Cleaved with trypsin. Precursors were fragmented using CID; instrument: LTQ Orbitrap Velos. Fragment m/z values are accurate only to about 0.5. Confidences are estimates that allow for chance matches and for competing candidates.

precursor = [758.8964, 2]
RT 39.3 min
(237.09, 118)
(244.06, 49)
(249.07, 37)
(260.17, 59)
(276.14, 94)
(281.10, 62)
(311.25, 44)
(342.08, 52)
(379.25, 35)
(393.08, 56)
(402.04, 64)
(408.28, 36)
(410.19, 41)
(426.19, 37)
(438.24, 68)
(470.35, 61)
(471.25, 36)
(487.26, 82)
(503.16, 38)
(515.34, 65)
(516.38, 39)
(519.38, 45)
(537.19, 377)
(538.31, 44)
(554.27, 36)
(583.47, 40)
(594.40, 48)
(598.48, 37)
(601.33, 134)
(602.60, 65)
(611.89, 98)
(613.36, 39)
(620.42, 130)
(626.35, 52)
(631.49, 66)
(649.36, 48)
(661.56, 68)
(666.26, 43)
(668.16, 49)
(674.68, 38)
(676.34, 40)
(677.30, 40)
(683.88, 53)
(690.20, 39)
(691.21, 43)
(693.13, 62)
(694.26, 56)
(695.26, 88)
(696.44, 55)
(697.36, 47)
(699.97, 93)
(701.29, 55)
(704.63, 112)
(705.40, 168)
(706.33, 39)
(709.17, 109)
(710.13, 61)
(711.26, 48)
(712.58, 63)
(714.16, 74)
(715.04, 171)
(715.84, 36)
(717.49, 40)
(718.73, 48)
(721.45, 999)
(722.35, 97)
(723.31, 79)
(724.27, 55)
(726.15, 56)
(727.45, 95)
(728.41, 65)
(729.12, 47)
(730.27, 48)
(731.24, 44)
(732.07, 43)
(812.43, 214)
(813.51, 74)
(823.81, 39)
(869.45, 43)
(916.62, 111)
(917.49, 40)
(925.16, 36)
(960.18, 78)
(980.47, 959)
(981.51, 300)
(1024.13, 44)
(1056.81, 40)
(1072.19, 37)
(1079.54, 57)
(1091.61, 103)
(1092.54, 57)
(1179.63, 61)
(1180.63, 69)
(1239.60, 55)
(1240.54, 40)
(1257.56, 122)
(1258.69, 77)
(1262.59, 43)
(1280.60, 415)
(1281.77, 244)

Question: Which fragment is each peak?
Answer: 260.17 is y2 | 601.33 is y5 | 812.43 is y7 | 980.47 is y9 | 1179.63 is y11 | 1280.60 is y12 | 237.09 is b2 | 537.19 is b5 | 705.40 is b7 | 916.62 is b9 | 1257.56 is b12 | 487.26 is y4-NH3 | 1262.59 is y12-H2O | 1239.60 is b12-H2O | 620.42 is b12-H2O^2 | 538.31 is b5 M+1 | 706.33 is b7 M+1 | 813.51 is y7 M+1 | 917.49 is b9 M+1 | 981.51 is y9 M+1 | 1258.69 is b12 M+1 | 1281.77 is y12 M+1

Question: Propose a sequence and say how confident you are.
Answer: HVTAQPAPNPEDLK (highly likely, 90%)